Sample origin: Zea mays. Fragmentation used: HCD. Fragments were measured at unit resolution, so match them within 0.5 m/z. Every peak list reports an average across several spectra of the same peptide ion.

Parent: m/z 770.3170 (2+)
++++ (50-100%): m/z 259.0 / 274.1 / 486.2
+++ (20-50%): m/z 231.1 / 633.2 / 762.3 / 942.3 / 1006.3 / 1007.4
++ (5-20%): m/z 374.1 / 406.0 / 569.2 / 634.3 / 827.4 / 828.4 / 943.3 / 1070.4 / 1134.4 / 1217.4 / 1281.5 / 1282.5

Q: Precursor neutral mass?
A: With 1.00728 as the proton mass, (m/z − 1.00728) × 2 = 1538.619 Da.

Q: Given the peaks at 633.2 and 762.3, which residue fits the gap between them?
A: The residue mass of glutamate (E) is 129.0, which matches the gap of 129.1.

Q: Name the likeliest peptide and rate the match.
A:
1. EEFQDEEM(ox)PDVR 0.99

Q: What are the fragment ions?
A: 274.1 is y2; 486.2 is y4; 633.2 is y5; 762.3 is y6; 1006.3 is y8; 1134.4 is y9; 1281.5 is y10; 259.0 is b2; 406.0 is b3; 231.1 is a2; 634.3 is y5 iso1; 1007.4 is y8 iso1; 1282.5 is y10 iso1